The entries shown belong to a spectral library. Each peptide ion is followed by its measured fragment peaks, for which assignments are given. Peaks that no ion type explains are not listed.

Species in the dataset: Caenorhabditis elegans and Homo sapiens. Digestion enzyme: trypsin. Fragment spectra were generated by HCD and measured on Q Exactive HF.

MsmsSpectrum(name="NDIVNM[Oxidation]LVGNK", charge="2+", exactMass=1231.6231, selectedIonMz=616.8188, mass=[86.096, 87.055, 88.039, 129.102, 130.086, 147.113, 202.081, 230.077, 318.177, 343.162, 417.241, 556.264, 727.409, 791.406, 826.478, 890.470], intensity=[1000, 55, 59, 304, 116, 228, 48, 217, 81, 162, 41, 40, 48, 51, 75, 52], label=["imm. L/I", "a1", "imm. D", "y1-H2O", "y1-NH3", "y1", "a2", "b2", "y3", "b3", "y4", "b5", "y7-CH4SO", "y7", "y8-CH4SO", "y8"])
Probability correct: 99%